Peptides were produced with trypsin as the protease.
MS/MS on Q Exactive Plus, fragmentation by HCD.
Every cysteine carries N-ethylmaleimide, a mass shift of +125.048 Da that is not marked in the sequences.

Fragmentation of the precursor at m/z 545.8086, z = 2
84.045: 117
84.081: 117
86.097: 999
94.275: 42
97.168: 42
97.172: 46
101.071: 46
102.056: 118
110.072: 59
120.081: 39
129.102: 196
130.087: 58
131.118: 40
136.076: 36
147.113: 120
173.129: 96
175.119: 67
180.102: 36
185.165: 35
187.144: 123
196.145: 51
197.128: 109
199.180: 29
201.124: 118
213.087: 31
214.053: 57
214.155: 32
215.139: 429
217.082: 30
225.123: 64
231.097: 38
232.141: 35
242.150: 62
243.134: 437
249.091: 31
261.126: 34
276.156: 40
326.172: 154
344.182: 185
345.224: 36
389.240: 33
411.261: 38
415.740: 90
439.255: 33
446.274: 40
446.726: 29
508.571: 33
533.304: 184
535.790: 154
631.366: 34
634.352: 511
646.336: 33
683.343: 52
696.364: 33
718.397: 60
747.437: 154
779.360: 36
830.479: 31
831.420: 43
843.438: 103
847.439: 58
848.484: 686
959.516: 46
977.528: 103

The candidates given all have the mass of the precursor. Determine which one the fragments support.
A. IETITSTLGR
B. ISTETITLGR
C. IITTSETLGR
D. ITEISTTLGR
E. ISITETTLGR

The answer is A, IETITSTLGR.

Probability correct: 99%
Explained peaks: 86.097: immonium L/I; 848.484: y8; 634.352: y6; 243.134: b2; 215.139: a2; 344.182: b3; 533.304: y5; 326.172: b3-H2O; 747.437: y7; 102.056: immonium E; 84.045: immonium E-H2O; 977.528: y9; 415.740: y8-H2O^2; 175.119: y1; 225.123: b2-H2O; 959.516: y9-H2O; 446.274: y4; 231.097: internal ET; 345.224: y3; 232.141: y2; 439.255: b4-H2O; 213.087: internal ET-H2O; 830.479: y8-H2O